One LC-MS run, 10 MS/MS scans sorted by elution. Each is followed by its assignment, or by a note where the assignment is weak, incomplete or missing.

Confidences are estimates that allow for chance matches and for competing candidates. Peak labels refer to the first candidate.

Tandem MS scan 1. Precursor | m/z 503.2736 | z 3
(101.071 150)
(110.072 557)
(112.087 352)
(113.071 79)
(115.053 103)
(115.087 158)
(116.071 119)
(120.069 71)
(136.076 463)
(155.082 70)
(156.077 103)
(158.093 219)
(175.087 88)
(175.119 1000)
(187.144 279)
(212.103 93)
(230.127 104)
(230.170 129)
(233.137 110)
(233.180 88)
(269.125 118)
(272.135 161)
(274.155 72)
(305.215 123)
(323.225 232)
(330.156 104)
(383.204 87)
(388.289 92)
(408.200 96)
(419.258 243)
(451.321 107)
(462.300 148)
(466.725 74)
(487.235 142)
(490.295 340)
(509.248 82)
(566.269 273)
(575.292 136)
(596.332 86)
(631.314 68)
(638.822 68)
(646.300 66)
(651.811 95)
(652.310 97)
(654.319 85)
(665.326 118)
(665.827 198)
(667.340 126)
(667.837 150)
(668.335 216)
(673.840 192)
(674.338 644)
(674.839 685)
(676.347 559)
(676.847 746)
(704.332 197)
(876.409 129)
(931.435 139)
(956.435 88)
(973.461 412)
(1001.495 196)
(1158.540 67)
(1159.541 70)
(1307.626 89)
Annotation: 175.119 (y1); 509.248 (y4); 566.269 (y5); 419.258 (b2); 490.295 (b3); 158.093 (y1-NH3); 272.135 (y2-NH3); 1001.495 (y9-NH3); 462.300 (a3); 269.125 (internal PGN); 112.087 (imm R-NH3); 136.076 (imm Y); 305.215 (whole tag)
Candidate peptides:
  [TMTpro]-GGAPGNR[Dimethyl]GGYNR (0.30)
  anything else (0.70)

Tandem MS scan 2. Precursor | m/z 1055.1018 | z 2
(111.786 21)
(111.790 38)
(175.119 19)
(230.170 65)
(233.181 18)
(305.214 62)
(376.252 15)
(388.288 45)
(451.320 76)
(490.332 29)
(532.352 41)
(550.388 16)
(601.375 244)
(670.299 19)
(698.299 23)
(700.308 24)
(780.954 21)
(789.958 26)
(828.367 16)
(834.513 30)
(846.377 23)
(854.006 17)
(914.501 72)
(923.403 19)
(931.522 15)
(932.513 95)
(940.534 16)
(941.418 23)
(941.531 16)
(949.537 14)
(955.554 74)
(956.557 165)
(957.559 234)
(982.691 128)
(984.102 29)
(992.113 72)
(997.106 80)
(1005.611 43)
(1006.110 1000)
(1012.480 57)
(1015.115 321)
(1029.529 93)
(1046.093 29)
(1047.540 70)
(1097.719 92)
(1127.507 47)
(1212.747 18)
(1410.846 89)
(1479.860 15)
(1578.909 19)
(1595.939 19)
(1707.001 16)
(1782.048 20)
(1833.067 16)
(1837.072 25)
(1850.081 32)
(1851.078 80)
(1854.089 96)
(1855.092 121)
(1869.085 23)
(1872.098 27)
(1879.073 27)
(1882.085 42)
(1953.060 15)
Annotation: 451.320 (y1); 550.388 (y2); 982.691 (y3); 1097.719 (y4); 1212.747 (y5); 1410.846 (y7); 376.252 (b1); 532.352 (b2); 1012.480 (b6); 1127.507 (b7); 1479.860 (y8-H3PO4); 601.375 (b3-H3PO4); 914.501 (b6-H3PO4); 1029.529 (b7-H3PO4); 780.954 (b9-H3PO4 2+); 1006.110 (precursor-H3PO4 2+); 1046.093 (precursor-H2O 2+); 305.214 (whole tag)
Candidate peptides:
  [TMTpro]-ARS[Phospho]PTDDK[TMTpro]VK[TMTpro] (0.99)
Mods: a TMTpro tag on the N-terminus, phosphorylation on S3, a TMTpro tag on K8 and a TMTpro tag on K10 | Molecular formula: C70[13C]21H157N18[15N]6O29P | Error: +3.7 ppm | Species: Homo sapiens | Stretches of unproven order: P4-T5

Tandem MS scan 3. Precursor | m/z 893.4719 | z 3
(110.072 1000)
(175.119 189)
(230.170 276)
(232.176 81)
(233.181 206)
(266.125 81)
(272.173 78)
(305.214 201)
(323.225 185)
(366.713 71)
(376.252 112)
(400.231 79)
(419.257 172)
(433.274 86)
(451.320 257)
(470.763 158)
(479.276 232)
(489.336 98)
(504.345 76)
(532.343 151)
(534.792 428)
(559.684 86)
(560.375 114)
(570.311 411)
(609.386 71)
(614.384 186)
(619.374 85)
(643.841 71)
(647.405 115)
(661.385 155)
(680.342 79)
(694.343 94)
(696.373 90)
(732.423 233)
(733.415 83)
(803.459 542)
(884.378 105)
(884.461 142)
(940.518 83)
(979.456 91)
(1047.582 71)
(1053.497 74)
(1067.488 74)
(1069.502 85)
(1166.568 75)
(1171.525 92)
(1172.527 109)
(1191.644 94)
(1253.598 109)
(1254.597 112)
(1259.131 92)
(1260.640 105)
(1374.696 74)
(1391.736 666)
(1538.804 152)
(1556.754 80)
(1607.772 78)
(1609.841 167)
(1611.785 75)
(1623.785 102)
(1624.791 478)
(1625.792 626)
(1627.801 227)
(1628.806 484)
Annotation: nothing assigned
Candidate peptides: unidentified

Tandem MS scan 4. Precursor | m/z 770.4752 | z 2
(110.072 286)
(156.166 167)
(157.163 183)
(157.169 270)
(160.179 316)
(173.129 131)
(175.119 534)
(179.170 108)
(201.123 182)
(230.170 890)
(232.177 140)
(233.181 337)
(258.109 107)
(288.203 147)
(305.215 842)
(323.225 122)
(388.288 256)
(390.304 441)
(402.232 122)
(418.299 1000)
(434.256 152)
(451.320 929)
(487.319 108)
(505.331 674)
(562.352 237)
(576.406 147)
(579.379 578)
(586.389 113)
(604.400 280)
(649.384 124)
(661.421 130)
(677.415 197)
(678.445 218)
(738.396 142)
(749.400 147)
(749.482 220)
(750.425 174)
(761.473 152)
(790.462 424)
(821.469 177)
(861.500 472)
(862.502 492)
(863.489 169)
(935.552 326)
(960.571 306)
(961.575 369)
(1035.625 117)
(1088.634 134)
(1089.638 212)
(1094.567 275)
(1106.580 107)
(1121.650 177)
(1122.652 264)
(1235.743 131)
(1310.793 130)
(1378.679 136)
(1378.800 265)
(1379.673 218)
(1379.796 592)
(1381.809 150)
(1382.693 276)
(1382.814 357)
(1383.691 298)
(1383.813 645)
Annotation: 451.320 (y1); 579.379 (y2); 678.445 (y3); 749.482 (y4); 935.552 (y6); 1121.650 (y8); 418.299 (b1); 505.331 (b2); 604.400 (b3); 661.421 (b4); 790.462 (b5); 861.500 (b6); 960.571 (b7); 1088.634 (b8); 562.352 (y2-NH3); 487.319 (b2-H2O); 586.389 (b3-H2O); 390.304 (a1); 576.406 (a3); 258.109 (internal GEA); 305.215 (whole tag); 862.502 (b6 13C); 961.575 (b7 13C); 1089.638 (b8 13C); 1122.652 (y8 13C)
Candidate peptides:
  [TMTpro]-LSVGEAVQK[TMTpro] as its M+1 isotope (0.99)
Mods: a TMTpro tag on the N-terminus and a TMTpro tag on K9 | Molecular formula: C56[13C]14H121N13[15N]4O20 | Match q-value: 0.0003 | Species: Homo sapiens | Stretches of unproven order: none

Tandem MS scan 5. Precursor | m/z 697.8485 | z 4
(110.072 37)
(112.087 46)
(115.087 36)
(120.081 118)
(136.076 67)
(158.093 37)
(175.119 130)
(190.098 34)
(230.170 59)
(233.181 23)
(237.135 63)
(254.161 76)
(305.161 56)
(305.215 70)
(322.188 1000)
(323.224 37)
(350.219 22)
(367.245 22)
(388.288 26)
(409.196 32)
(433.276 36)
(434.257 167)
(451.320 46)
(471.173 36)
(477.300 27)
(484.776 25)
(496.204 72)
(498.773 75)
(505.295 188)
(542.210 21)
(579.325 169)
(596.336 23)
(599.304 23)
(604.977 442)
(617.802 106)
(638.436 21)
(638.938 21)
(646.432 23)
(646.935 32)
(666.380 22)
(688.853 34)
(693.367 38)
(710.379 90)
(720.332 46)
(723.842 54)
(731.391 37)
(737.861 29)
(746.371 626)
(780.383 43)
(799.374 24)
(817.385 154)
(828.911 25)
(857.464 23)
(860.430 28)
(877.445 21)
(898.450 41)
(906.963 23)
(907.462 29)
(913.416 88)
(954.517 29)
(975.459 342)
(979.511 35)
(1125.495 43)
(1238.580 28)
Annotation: 175.119 (y1); 322.188 (y2); 720.332 (y6); 817.385 (y7); 409.196 (y7 2+); 617.802 (y10 2+); 723.842 (y12 2+); 780.383 (y13 2+); 906.963 (y15 2+); 604.977 (y15 3+); 434.257 (b1); 505.295 (b2); 731.391 (b4); 860.430 (b5); 975.459 (b6); 158.093 (y1-NH3); 305.161 (y2-NH3); 799.374 (y7-H2O); 898.450 (y15-NH3 2+); 477.300 (a2); 254.161 (internal PR); 367.245 (internal PRL); 471.173 (internal PEED); 496.204 (internal PPGED); 579.325 (internal PRLPD); 693.367 (internal PRLPDN); 112.087 (imm R-NH3); 120.081 (imm F); 305.215 (whole tag); 907.462 (y15 2+ 13C)
Candidate peptides:
  [TMTpro]-EAPEEDPRLPDNFRPPGEDFR as its M+1 isotope (0.99)
Mods: a TMTpro tag on the N-terminus | Molecular formula: C116[13C]7H184N32[15N]2O40 | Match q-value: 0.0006 | Species: Homo sapiens | Stretches of unproven order: P3-E4, P7-R8, P10-D11, N12-R14, P16-D19

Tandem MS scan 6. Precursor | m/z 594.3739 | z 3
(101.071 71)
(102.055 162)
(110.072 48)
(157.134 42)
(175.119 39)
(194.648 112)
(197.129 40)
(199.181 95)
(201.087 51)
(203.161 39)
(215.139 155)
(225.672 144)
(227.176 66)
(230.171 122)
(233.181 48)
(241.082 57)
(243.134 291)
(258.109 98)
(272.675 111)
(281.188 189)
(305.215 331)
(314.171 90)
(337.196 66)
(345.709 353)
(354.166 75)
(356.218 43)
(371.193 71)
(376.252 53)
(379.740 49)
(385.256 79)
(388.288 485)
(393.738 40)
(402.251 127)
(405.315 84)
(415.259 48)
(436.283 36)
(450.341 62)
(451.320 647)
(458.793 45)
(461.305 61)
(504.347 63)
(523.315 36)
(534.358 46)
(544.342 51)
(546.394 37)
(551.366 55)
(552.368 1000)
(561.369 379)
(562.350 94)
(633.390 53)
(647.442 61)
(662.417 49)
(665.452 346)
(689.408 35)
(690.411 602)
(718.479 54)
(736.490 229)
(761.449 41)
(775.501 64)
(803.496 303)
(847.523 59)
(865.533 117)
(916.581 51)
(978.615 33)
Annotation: 451.320 (y1); 552.368 (y2); 665.452 (y3); 736.490 (y4); 865.533 (y5); 978.615 (y6); 561.369 (b2); 281.188 (b2 2+); 690.411 (b3); 345.709 (b3 2+); 803.496 (b4); 402.251 (b4 2+); 916.581 (b5); 458.793 (b5 2+); 523.315 (b6 2+); 534.358 (y2-H2O); 647.442 (y3-H2O); 718.479 (y4-H2O); 847.523 (y5-H2O); 544.342 (b2-NH3); 272.675 (b2-NH3 2+); 337.196 (b3-NH3 2+); 393.738 (b4-NH3 2+); 405.315 (a1); 662.417 (a3); 775.501 (a4); 197.129 (internal LT-H2O); 199.181 (internal LL-CO); 201.087 (internal EA); 215.139 (internal LT); 227.176 (internal LL); 243.134 (internal EL); 258.109 (internal QE); 314.171 (internal LEA); 356.218 (internal ELL); 371.193 (internal QEL); 101.071 (imm Q); 102.055 (imm E); 305.215 (whole tag)
Candidate peptides:
  K[TMTpro]QELLEALTK[TMTpro] (0.80)
  [TMTpro]-KQELLEALTK[TMTpro] (0.15)
The peaks do not settle the modification site.
Species: Homo sapiens

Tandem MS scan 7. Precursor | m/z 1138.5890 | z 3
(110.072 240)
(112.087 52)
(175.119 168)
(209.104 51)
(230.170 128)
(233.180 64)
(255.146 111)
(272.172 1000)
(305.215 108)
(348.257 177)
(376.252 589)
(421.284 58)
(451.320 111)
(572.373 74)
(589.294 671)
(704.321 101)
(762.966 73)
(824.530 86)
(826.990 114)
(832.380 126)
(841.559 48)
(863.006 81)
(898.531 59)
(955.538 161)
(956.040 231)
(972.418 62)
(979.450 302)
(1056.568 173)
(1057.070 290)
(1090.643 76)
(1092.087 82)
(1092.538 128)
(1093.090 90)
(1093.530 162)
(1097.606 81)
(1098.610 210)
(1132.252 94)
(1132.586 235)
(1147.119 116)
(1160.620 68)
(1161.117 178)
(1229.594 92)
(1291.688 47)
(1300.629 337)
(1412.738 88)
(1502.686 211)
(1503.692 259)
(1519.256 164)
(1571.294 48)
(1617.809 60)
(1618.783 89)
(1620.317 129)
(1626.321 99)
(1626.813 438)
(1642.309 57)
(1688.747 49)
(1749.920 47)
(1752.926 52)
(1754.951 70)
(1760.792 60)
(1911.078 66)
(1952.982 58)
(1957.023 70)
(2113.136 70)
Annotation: 175.119 (y1); 272.172 (y2); 589.294 (y5); 704.321 (y6); 832.380 (y7); 979.450 (y8); 1092.538 (y9); 1229.594 (y10); 1300.629 (y11); 1502.686 (y13); 1688.747 (y15); 376.252 (b1); 572.373 (b3); 841.559 (b5); 421.284 (b5 2+); 826.990 (b14 2+); 955.538 (b17 2+); 1056.568 (b19 2+); 1092.087 (b20 2+); 1160.620 (b21 2+); 255.146 (y2-NH3); 824.530 (b5-NH3); 348.257 (a1); 1132.252 (precursor-NH3 3+); 209.104 (internal AH); 110.072 (imm H); 112.087 (imm R-NH3); 305.215 (whole tag); 956.040 (b17 2+ 13C); 1057.070 (b19 2+ 13C); 1132.586 (precursor-NH3 3+ 13C); 1161.117 (b21 2+ 13C); 1503.692 (y13 13C)
Candidate peptides:
  [TMTpro]-APVIRPGGTLGLSEAADSDAHLFQDSTEPR as its M+2 isotope (0.99)
Mods: a TMTpro tag on the N-terminus | Molecular formula: C141[13C]7H236N40[15N]2O50 | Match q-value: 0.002 | Species: Homo sapiens | Stretches of unproven order: P2-V3, I4-R5, P6-E14, A16-D17, S18-D19, S26-E28

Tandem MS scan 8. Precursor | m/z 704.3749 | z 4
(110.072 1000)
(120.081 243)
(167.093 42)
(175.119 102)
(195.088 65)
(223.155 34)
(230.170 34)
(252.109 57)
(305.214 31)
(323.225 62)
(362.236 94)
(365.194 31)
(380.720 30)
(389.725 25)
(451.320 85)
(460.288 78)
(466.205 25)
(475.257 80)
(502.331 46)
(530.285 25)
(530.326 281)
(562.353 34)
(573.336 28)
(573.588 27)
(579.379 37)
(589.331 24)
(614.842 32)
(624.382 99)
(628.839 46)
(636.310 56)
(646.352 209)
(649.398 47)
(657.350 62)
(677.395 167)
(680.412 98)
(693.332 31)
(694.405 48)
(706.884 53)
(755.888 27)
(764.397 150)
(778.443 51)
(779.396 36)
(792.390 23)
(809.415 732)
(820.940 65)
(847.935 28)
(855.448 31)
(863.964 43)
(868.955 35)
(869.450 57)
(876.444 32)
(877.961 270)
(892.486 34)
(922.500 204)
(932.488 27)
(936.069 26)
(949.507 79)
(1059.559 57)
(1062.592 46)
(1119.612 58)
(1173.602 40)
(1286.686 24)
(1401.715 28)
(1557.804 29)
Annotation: 175.119 (y1); 460.288 (y4); 589.331 (y5); 646.352 (y6); 809.415 (y7); 922.500 (y8); 1059.559 (y9); 530.285 (y9 2+); 1173.602 (y10); 1286.686 (y11); 1401.715 (y12); 1557.804 (y14); 847.935 (y15 2+); 876.444 (y16 2+); 362.236 (b1); 530.326 (b3); 677.395 (b4); 778.443 (b5); 892.486 (b6); 949.507 (b7); 1062.592 (b8); 1119.612 (b9); 628.839 (b10 2+); 657.350 (b11 2+); 706.884 (b12 2+); 764.397 (b13 2+); 820.940 (b14 2+); 877.961 (b15 2+); 792.390 (y7-NH3); 932.488 (b7-NH3); 755.888 (b13-NH3 2+); 868.955 (b15-H2O 2+); 869.450 (b15-NH3 2+); 502.331 (a3); 649.398 (a4); 167.093 (internal GH-CO); 195.088 (internal GH); 252.109 (internal NH); 365.194 (internal LNH); 110.072 (imm H); 120.081 (imm F); 305.214 (whole tag)
Candidate peptides:
  [TMTpro]-GPAFTNGLGHGVDLNHIYGETLAR as its M+1 isotope (0.99)
Mods: a TMTpro tag on the N-terminus | Molecular formula: C119[13C]7H194N34[15N]2O37 | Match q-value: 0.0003 | Species: Homo sapiens | Stretches of unproven order: P2-A3, T21-A23

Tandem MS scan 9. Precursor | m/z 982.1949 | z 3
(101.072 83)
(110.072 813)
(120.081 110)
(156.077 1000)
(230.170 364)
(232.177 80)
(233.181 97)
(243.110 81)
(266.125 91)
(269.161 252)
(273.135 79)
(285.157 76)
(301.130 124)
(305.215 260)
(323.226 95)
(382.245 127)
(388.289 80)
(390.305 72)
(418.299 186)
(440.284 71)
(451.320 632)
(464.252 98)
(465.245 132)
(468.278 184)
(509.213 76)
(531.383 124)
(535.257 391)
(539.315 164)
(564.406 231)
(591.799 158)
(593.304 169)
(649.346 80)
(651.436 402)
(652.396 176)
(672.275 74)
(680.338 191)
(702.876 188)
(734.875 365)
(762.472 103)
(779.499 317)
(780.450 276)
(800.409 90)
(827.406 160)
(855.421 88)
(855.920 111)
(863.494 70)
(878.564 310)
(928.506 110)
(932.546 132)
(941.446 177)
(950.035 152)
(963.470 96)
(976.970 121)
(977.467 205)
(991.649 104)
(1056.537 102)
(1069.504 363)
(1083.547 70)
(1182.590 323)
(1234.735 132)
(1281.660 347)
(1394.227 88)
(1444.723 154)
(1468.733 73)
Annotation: 451.320 (y1); 564.406 (y2); 651.436 (y3); 779.499 (y4); 878.564 (y5); 991.649 (y6); 1234.735 (y8); 465.245 (b1); 593.304 (b2); 680.338 (b3); 827.406 (b4); 941.446 (b5); 1069.504 (b6); 1182.590 (b7); 1281.660 (b8); 1444.723 (b9); 855.421 (b11 2+); 976.970 (b13 2+); 762.472 (y4-NH3); 243.110 (internal NQ); 266.125 (internal HQ); 273.135 (internal YH-CO); 301.130 (internal YH); 509.213 (internal HQNE); 101.072 (imm Q); 110.072 (imm H); 120.081 (imm F); 305.215 (whole tag); 855.920 (b11 2+ 13C); 977.467 (b13 2+ 13C)
Candidate peptides:
  [TMTpro]-C[Carbamidomethyl]QSFNQLVYHQNEIVQSLK[TMTpro] as its M+1 isotope (0.99)
Mods: a TMTpro tag on the N-terminus, carbamidomethylation on C1 and a TMTpro tag on K19 | Molecular formula: C118[13C]14H209N31[15N]4O38S | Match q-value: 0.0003 | Species: Homo sapiens | Stretches of unproven order: H10-Q11, N12-E13

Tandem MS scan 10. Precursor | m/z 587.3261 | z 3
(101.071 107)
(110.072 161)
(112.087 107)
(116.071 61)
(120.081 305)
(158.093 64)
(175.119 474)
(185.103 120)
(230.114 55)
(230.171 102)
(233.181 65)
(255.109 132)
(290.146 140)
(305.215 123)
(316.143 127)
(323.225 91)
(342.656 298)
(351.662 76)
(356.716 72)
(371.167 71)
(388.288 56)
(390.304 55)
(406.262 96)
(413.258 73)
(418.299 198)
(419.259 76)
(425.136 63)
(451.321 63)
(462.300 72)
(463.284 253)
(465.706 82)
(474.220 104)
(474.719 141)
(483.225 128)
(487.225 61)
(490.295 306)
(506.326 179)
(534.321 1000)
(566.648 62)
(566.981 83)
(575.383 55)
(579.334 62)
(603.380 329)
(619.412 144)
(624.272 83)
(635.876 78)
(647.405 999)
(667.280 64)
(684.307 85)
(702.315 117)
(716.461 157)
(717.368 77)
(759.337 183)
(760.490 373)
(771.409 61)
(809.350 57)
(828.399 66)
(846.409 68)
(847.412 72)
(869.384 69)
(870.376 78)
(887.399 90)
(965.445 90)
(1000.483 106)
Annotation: 175.119 (y1); 702.315 (y5); 351.662 (y5 2+); 759.337 (y6); 887.399 (y7); 1000.483 (y8); 406.262 (b1); 463.284 (b2); 534.321 (b3); 647.405 (b4); 760.490 (b5); 158.093 (y1-NH3); 425.136 (y3-NH3); 684.307 (y5-H2O); 342.656 (y5-H2O 2+); 371.167 (y6-H2O 2+); 869.384 (y7-H2O); 870.376 (y7-NH3); 506.326 (a3); 619.412 (a4); 101.071 (imm Q); 112.087 (imm R-NH3); 120.081 (imm F); 305.215 (whole tag)
Candidate peptides:
  [TMTpro]-TGALLLQGFIQDR, carrying an aluminium ion in place of three protons (+23.958 Da) at an undetermined site (0.90)
Species: Homo sapiens

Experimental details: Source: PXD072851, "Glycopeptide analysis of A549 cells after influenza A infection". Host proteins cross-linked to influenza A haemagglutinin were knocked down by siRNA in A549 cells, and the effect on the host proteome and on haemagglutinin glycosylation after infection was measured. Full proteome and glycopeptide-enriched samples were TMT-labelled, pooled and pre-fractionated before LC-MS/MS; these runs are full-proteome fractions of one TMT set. The peptides result from digestion with trypsin. For these spectra the fragmentation method was HCD.